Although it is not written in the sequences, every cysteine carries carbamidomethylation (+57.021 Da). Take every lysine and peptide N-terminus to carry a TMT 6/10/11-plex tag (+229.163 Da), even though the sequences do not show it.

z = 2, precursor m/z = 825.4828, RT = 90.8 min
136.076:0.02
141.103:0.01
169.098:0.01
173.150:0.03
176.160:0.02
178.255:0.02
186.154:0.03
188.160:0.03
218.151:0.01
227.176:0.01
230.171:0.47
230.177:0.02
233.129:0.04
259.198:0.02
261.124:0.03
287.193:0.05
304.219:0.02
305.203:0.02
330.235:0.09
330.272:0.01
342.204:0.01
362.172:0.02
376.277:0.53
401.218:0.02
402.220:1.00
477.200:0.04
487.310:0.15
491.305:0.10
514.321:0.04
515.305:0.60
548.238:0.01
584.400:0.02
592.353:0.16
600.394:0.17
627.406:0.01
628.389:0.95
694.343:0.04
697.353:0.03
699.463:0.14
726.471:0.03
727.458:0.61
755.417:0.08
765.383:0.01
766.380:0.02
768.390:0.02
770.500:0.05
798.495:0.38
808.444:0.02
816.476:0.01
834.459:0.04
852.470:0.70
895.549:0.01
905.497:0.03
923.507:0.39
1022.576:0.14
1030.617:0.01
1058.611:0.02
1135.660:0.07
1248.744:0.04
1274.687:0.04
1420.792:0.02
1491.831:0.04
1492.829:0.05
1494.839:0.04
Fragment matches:
* 136.08 = imm(Y)
* 141.10 = internal AP-CO
* 169.10 = internal AP
* 227.18 = internal IL
* 230.17 = intact tag
* 233.13 = internal PY-CO
* 259.20 = a1
* 261.12 = internal PY
* 287.19 = b1
* 342.20 = internal DIL
* 362.17 = internal PYT
* 376.28 = y1
* 402.22 = b2
* 477.20 = internal PYTD
* 487.31 = a3
* 491.31 = y2
* 515.31 = b3
* 592.35 = y3
* 600.39 = a4
* 628.39 = b4
* 699.46 = a5
* 727.46 = b5
* 755.42 = y4
* 770.50 = a6
* 798.50 = b6
* 816.48 = precursor-H2O++
* 834.46 = y5-H2O
* 852.47 = y5
* 895.55 = b7
* 905.50 = y6-H2O
* 923.51 = y6
* 1022.58 = y7
* 1030.62 = a8
* 1058.61 = b8
* 1135.66 = y8
* 1248.74 = y9
* 1274.69 = b10
Leading candidate: GDILVAPYTDK
Chance of being right: 0.99
PTMs: only the fixed ones | Elemental formula: C70[13C]8H126N14[15N]2O22 | Mass error: +4.2 ppm | Intensity explained: 91% | Observed mass: 1648.951 Da | Order taken from the database: none

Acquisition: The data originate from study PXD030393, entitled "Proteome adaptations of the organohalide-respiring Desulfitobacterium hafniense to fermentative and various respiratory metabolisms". The sample analysed here came from Desulfitobacterium hafniense DCB-2. Experimental condition: strain: DCB-2; material: cells; extract: OFF-Gel peptide fraction; fraction: 01. Digest: trypsin. MS2 spectra: HCD, acquired on Orbitrap Fusion Lumos.